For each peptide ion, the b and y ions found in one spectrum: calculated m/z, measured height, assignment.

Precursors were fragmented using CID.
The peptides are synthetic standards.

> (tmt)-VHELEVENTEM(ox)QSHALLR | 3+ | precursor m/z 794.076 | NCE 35
288.203/13 [y2]
298.174/20 [b3²⁺]
329.239/20 [b1]
354.716/27 [b4²⁺]
401.287/33 [y3]
419.237/73 [b5²⁺]
466.298/27 [b2]
468.771/47 [b6²⁺]
472.324/60 [y4]
486.258/13 [y8²⁺]
533.293/60 [b7²⁺]
550.779/13 [y9²⁺]
590.314/53 [b8²⁺]
595.340/40 [b3]
601.303/33 [y10²⁺]
609.383/87 [y5]
640.838/27 [b9²⁺]
658.325/33 [y11²⁺]
696.415/100 [y6]
705.359/33 [b10²⁺]
708.424/40 [b4]
722.846/13 [y12²⁺]
778.877/27 [b11²⁺]
824.474/47 [y7]
836.902/7 [y14²⁺]
837.467/80 [b5]
842.906/13 [b12²⁺]
886.422/27 [b13²⁺]
893.444/20 [y15²⁺]
936.535/60 [b6]
954.952/20 [b14²⁺]
957.965/13 [y16²⁺]
971.509/40 [y8]
990.470/47 [b15²⁺]
1026.494/33 [y17²⁺]
1047.012/67 [b16²⁺]
1065.578/60 [b7]
1100.552/33 [y9]
1103.554/73 [b17²⁺]
1179.621/27 [b8]
1201.599/13 [y10]
1280.668/7 [b9]
1315.642/13 [y11]
1409.711/13 [b10]

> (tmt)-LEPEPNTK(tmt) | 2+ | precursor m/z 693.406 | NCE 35
343.254/23 [b1]
344.713/3 [y4²⁺]
376.276/10 [y1]
472.297/88 [b2]
477.323/9 [y2]
522.282/2 [y7²⁺]
569.350/4 [b3]
591.366/3 [y3]
688.419/36 [y4]
698.392/8 [b4]
817.462/3 [y5]
909.488/4 [b6]
914.514/100 [y6]
1010.536/4 [b7]
1043.557/15 [y7]

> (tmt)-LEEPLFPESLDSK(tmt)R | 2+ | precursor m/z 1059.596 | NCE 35
343.254/8 [b1]
472.297/35 [b2]
532.377/1 [y2]
580.827/4 [y8²⁺]
601.339/73 [b3]
619.409/83 [y3]
654.361/3 [y9²⁺]
698.392/7 [b4]
734.436/6 [y4]
759.430/37 [y11²⁺]
811.476/37 [b5]
823.951/12 [y12²⁺]
847.520/4 [y5]
888.472/5 [y13²⁺]
934.552/29 [y6]
958.545/65 [b6]
972.540/13 [b13²⁺]
1160.647/81 [y8]
1184.640/19 [b8]
1271.672/3 [b9]
1307.716/25 [y9]
1384.756/4 [b10]
1420.800/5 [y10]
1499.783/86 [b11]
1517.853/100 [y11]
1586.815/2 [b12]
1646.895/19 [y12]
1775.938/12 [y13]
1944.073/8 [b13]

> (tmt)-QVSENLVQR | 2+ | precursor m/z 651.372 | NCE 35
303.178/6 [y2]
358.229/76 [b1]
402.246/7 [y3]
457.297/41 [b2]
515.330/9 [y4]
544.329/22 [b3]
629.373/73 [y5]
673.372/48 [b4]
758.416/13 [y6]
787.415/60 [b5]
845.448/77 [y7]
900.499/75 [b6]
944.516/100 [y8]
999.567/74 [b7]
1127.626/45 [b8]

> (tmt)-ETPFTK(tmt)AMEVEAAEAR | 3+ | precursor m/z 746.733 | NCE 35
246.156/19 [y2]
359.213/13 [b1]
375.199/2 [y3]
446.236/4 [y4]
460.260/10 [b2]
517.273/17 [y5]
538.756/1 [y10²⁺]
557.313/2 [b3]
581.847/20 [b6²⁺]
617.366/26 [b7²⁺]
646.315/10 [y6]
682.886/18 [b8²⁺]
704.382/14 [b4]
717.385/12 [y11²⁺]
767.908/10 [y12²⁺]
796.942/15 [b10²⁺]
805.429/3 [b5]
841.443/5 [y13²⁺]
861.463/53 [b11²⁺]
874.427/10 [y8]
889.969/46 [y14²⁺]
896.981/39 [b12²⁺]
932.500/42 [b13²⁺]
940.493/30 [y15²⁺]
997.021/100 [b14²⁺]
1005.467/21 [y9]
1032.540/21 [b15²⁺]
1076.504/8 [y10]
1233.724/1 [b7]

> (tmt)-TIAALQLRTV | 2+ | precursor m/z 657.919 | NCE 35
219.134/3 [y2]
331.218/31 [b1]
365.235/1 [y6²⁺]
375.235/3 [y3]
400.753/4 [y7²⁺]
436.272/1 [y8²⁺]
444.302/28 [b2]
488.319/8 [y4]
492.814/2 [y9²⁺]
515.339/30 [b3]
548.856/100 [b8²⁺]
586.376/75 [b4]
599.379/49 [b9²⁺]
616.378/13 [y5]
699.460/34 [b5]
729.462/16 [y6]
800.499/27 [y7]
827.519/46 [b6]
871.536/51 [y8]
940.603/16 [b7]
984.620/36 [y9]

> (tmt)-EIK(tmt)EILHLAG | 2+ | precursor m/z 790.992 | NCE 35
359.213/2 [b1]
397.219/5 [y4]
472.297/2 [b2]
510.303/2 [y5]
536.344/11 [b5²⁺]
592.886/28 [b6²⁺]
611.890/2 [y9²⁺]
623.388/2 [y6]
661.416/100 [b7²⁺]
717.958/79 [b8²⁺]
752.430/6 [y7]
753.476/95 [b9²⁺]
829.555/2 [b3]
958.597/7 [b4]
1071.681/10 [b5]
1109.688/2 [y8]
1184.766/20 [b6]
1222.772/2 [y9]

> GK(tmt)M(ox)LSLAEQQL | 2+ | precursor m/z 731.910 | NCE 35
260.160/4 [y2]
388.219/3 [y3]
415.287/6 [b2]
473.783/7 [b7²⁺]
517.262/2 [y4]
538.305/10 [b8²⁺]
562.322/3 [b3]
588.299/9 [y5]
602.334/13 [b9²⁺]
666.363/100 [b10²⁺]
675.406/27 [b4]
701.383/19 [y6]
703.400/7 [y10²⁺]
762.438/9 [b5]
788.415/3 [y7]
875.522/20 [b6]
901.499/2 [y8]
946.559/24 [b7]
1048.534/6 [y9]
1075.602/22 [b8]
1203.661/18 [b9]